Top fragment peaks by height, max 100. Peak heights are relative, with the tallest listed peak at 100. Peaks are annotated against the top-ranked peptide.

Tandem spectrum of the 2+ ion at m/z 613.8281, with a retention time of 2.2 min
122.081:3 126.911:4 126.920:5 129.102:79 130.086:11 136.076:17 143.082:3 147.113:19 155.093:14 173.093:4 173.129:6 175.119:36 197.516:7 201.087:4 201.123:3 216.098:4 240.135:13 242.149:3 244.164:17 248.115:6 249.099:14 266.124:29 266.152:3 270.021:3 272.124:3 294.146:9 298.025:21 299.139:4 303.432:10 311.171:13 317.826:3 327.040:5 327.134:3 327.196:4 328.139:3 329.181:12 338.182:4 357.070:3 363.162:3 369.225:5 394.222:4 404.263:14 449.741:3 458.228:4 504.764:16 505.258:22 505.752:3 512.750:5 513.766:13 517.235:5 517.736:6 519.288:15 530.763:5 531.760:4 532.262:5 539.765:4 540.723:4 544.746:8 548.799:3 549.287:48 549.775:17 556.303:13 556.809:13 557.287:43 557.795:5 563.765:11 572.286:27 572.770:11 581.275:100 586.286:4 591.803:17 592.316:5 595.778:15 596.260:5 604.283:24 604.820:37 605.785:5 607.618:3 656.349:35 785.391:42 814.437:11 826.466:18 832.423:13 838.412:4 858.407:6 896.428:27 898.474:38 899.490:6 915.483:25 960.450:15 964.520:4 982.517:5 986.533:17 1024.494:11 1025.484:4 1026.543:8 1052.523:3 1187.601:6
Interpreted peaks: y1 +R 175.119 | y3 +TK 404.263 | y4 +D 519.288 | y5 +H 656.349 | y6 +E 785.391 | y7 +L 898.474 | y7++ 449.741 | y8 +Q 1026.543 | y8++ 513.766 | y9++ +S 557.287 | b2 +LS 201.123 | b3 +Q 329.181 | y8-H2O++ 504.764 | y8-NH3++ 505.258 | b3-H2O 311.171 | a2 173.129 | precursor-H2O++ 604.820 | SQLE internal 458.228
Potential peptides:
1. LSQLEHDTKR	near certain
Elemental formula: C51H87N17O18 | Theoretical neutral mass: 1225.6415 Da | Precursor error: +0.1 ppm | Backbone bonds with an ion: 8 of 9 | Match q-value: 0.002 | Neutral mass: 1225.642 Da | Residues whose order the peaks leave open: T8-K9

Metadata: The proteins had been digested by trypsin. Fragmentation technique: HCD.